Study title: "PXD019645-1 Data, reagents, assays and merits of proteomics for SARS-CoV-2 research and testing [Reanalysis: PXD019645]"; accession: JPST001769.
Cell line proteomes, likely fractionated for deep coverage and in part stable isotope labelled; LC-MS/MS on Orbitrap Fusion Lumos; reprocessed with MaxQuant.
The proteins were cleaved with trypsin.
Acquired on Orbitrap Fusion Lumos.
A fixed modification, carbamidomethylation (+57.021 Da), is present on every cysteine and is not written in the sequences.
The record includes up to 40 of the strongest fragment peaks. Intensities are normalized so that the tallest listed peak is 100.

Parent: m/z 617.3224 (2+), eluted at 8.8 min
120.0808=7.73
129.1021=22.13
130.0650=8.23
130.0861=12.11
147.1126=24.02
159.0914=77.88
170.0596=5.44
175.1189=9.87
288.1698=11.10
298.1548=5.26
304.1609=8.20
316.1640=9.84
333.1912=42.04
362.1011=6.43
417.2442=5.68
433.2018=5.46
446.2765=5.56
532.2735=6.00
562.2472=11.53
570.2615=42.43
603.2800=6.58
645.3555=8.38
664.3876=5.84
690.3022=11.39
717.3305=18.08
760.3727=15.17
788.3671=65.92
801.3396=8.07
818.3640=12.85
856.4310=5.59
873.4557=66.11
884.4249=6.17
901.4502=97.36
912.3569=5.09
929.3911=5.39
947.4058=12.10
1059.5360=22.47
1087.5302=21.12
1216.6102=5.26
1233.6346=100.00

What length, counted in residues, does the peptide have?
It contains 10 residues.

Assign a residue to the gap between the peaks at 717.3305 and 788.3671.
The gap amounts to 71.0366; the matching residue is alanine (A) at residue mass 71.0371.

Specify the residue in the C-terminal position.
It is lysine (K).

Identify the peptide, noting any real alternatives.
RSPNDFALWK (confident)

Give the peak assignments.
120.0808 imm(F)
129.1021 y1-H2O
130.0861 y1-NH3
147.1126 y1
159.0914 imm(W)
316.1640 y2-NH3
333.1912 y2
446.2765 y3
570.2615 b5
717.3305 b6
760.3727 a7
788.3671 b7
873.4557 a8
884.4249 b8-NH3
901.4502 b8
1059.5360 a9
1087.5302 b9
1233.6346 prec

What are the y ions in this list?
y1, y2 and y3.

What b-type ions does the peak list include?
b5, b6, b7, b8 and b9.

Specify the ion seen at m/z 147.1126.
It is y1 at m/z 147.1126: the last residue (K), charge 1+.